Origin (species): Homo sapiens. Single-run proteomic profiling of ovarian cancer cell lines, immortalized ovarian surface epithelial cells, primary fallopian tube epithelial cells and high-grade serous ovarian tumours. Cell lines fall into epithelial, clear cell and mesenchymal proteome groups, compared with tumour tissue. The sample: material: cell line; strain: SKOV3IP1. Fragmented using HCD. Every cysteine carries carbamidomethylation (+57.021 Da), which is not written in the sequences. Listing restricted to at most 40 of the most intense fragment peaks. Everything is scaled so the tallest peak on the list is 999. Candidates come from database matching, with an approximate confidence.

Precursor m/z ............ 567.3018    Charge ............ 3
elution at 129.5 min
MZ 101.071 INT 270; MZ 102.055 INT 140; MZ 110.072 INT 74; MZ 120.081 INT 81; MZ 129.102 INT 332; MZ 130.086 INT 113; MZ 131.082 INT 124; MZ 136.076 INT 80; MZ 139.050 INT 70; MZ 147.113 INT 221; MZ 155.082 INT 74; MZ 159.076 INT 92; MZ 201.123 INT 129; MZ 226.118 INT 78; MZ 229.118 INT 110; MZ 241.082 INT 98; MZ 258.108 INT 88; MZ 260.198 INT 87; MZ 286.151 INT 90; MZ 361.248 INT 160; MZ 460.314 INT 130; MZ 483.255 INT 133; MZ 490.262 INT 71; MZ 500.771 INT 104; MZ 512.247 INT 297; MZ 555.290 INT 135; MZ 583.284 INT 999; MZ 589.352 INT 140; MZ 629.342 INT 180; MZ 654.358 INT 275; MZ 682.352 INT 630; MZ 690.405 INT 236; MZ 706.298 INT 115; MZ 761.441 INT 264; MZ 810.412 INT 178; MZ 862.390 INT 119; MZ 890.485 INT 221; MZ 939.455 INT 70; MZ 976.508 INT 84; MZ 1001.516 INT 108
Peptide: [+42.0106]-SRPEAVQEATEVTLK
How sure: almost certain
Not ruled out: none found
Modified residues: acetylation on the N-terminus
Chemical formula: C72H122N20O27
Monoisotopic mass: 1698.8788 Da
Matched intensity: 79%
Bond coverage: 12 of 14
Organism: Homo sapiens
Residues whose order the peaks leave open: S1-R2, P3-E4
Marked peaks: {"imm Q": 101.071, "a1": 102.055, "y1-H2O": 129.102, "y1-NH3": 130.086, "y1": 147.113, "VT internal": 201.123, "EV internal": 229.118, "QE internal": 258.108, "y2": 260.198, "b2": 286.151, "y3": 361.248, "y4": 460.314, "y9-H2O^2": 500.771, "b4": 512.247, "a5": 555.290, "b5": 583.284, "y5": 589.352, "a6": 654.358, "b6": 682.352, "y6": 690.405, "y7": 761.441, "b7": 810.412, "y8": 890.485, "b8": 939.455, "y9-NH3": 1001.516}